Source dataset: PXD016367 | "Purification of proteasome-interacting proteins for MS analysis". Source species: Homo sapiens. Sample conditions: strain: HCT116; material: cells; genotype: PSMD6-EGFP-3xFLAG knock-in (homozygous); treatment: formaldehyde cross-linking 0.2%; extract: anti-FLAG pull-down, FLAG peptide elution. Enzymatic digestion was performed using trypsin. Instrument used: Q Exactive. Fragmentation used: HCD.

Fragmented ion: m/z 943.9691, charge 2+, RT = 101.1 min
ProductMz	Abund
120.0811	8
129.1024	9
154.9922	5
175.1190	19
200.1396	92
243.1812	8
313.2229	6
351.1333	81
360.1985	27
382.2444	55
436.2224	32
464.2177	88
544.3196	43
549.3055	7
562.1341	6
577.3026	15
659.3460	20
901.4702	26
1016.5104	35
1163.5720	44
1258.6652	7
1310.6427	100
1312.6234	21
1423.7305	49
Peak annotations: 175.1190 y1, 360.1985 y4, 544.3196 y6, 659.3460 y7, 901.4702 y9, 1016.5104 y10, 1163.5720 y11, 1310.6427 y12, 1423.7305 y13, 200.1396 b2, 351.1333 b3, 464.2177 b4, 577.3026 b5, 436.2224 a4, 549.3055 a5, 120.0811 immonium F
Best candidate: KAC(+47.98)LIFFDEIDAIGGAR
Posterior probability: 0.80
Other candidates: nothing close